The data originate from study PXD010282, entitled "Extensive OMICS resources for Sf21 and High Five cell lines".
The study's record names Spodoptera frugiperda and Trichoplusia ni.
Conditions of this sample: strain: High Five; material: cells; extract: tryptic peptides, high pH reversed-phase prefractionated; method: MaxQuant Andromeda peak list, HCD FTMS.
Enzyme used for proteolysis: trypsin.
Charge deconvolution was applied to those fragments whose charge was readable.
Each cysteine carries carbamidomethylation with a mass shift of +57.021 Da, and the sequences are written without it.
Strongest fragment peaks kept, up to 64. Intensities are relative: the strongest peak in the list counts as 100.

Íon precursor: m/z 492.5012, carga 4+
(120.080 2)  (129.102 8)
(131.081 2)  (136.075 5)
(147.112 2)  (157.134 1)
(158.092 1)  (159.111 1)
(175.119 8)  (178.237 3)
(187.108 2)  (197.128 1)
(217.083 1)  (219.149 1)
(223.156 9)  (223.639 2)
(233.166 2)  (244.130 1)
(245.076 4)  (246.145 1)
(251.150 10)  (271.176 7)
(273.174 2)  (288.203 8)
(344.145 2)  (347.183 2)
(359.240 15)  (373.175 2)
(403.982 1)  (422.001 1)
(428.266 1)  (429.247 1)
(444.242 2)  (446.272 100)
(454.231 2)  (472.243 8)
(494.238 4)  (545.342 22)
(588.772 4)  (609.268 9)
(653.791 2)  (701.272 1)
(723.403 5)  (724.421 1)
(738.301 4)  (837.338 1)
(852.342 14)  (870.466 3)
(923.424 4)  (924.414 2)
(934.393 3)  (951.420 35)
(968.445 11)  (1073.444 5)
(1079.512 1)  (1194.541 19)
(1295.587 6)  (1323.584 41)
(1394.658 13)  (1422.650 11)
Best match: HINEDENVKDEVVSAIR - secure
Elemental formula: C82H135N25O31
Calculated monoisotopic mass: 1965.9756 Da
Intensity explained: 86%
Bonds covered: 14 of 16
Protein: Uncharacterized protein LOC113498898 isoform X1 (LOC113498898, A0A7E5W2X2)
Protein positions: 311-327
Stretches of unproven order: H1-I2, N3-E4
Fragment annotation:
  446.272 y4
  1323.584 b11
  951.420 b8
  545.342 y5
  1194.541 b10
  359.240 y3
  852.342 b7
  1394.658 a12
  1422.650 b12
  251.150 b2
  609.268 b5
  223.156 a2
  288.203 y2
  472.243 int VKDE
  175.119 y1
  271.176 y2-NH3
  1295.587 a11
  494.238 b4
  738.301 b6
  923.424 a8
  588.772 b10-H2O²⁺
  245.076 int ED
  870.466 y8-H2O
  934.393 b8-NH3
  223.639 y4²⁺
  347.183 b3-H2O
  187.108 int VS
  373.175 int KDE
  344.145 int DEV
  273.174 y5²⁺
  1079.512 b9
  159.111 int VS-CO
  429.247 y4-NH3
  158.092 y1-NH3
  428.266 y4-H2O
  217.083 int ED-CO
  244.130 int KD